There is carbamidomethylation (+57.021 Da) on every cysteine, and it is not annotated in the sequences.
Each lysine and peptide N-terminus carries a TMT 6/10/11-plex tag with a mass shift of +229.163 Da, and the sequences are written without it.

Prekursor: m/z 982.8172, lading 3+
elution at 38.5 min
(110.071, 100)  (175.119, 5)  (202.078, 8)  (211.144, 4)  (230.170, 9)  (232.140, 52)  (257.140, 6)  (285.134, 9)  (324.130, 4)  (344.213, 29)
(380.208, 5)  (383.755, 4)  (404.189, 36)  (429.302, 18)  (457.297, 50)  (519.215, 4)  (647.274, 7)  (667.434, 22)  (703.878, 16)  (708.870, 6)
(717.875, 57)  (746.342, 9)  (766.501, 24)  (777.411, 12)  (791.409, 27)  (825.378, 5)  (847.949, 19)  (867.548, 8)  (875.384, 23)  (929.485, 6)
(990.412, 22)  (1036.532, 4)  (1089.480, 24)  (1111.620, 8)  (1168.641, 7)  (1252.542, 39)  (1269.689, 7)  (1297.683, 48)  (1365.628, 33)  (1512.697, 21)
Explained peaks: 175.119 (y1) | 232.140 (y2) | 404.189 (y4) | 519.215 (y5) | 647.274 (y6) | 746.342 (y7) | 875.384 (y8) | 990.412 (y9) | 1089.480 (y10) | 1252.542 (y11) | 1365.628 (y12) | 1512.697 (y13) | 825.378 (y14²⁺) | 344.213 (b1) | 457.297 (b2) | 667.434 (b4) | 766.501 (b5) | 867.548 (b6) | 1111.620 (b8) | 1168.641 (b9) | 1297.683 (b10) | 717.875 (b11²⁺) | 791.409 (b12²⁺) | 847.949 (b13²⁺) | 929.485 (b14²⁺) | 1036.532 (b16²⁺) | 708.870 (b11-H2O²⁺) | 429.302 (a2) | 1269.689 (a10) | 211.144 (int IP) | 257.140 (int HF-CO) | 285.134 (int HF) | 324.130 (int GEH) | 110.071 (immonium H) | 230.170 (cleaved tag)
Possible peptides: {"NIPLVTDEGEHFLYVDEVQDGDGR": "confident"}
Modifications: only the fixed ones; Elemental formula: C126[13C]4H197N32[15N]O45; Mass error: +1.8 ppm; Matched intensity: 94%; Bond coverage: 20 of 23; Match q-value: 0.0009; Observed mass: 2945.430 Da; Cleavage: one end was not made by the enzyme; Residues whose order the peaks leave open: P3-L4, D7-E8, G21-D22

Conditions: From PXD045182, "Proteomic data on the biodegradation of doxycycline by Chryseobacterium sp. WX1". The analysed material came from Chryseobacterium sp. P567. Sample details: strain: WX1; material: cells; time: 24 h; medium: doxycycline degradation medium. Enzyme used for proteolysis: trypsin. Tandem mass spectra were obtained on Orbitrap Exploris 480 by means of HCD fragmentation.